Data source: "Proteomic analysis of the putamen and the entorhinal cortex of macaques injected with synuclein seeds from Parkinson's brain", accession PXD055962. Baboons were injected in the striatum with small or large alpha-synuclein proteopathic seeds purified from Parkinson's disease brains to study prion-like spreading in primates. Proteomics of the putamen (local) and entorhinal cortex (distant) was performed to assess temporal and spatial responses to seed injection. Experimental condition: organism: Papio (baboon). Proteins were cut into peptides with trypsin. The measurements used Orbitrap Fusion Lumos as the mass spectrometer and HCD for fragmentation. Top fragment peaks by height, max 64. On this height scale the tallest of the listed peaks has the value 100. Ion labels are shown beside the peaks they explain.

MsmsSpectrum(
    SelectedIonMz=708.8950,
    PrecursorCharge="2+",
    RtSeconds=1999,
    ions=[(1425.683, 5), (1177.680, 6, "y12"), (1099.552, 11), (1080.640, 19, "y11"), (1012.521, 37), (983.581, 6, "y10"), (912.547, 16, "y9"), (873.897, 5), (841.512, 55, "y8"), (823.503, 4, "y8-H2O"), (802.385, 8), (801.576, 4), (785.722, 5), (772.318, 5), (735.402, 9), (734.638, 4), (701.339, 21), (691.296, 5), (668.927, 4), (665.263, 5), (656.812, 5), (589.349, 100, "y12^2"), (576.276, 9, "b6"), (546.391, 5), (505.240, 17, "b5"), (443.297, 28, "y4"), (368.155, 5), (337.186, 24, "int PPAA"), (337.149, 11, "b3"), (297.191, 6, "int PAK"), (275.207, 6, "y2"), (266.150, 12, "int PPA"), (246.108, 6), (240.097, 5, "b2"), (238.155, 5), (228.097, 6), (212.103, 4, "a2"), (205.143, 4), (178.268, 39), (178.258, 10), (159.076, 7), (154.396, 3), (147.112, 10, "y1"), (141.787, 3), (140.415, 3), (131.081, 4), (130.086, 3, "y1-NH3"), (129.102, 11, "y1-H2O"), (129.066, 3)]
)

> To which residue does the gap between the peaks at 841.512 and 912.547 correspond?
A residue mass of 71.037, that of alanine (A), matches the observed gap of 71.035.

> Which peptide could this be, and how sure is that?
(pyro)-QQPPAAPTTVPAKK
Reliability: 0.99

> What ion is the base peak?
The peak at m/z 589.349 is y12^2: the last 12 residues (PPAAPTTVPAKK), charge 2+.

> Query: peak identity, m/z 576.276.
mz=576.276; ion=b6; description=the first 6 residues (QQPPAA), charge 1+

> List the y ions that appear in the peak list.
y1, y2, y4, y8, y9, y10, y11 and y12.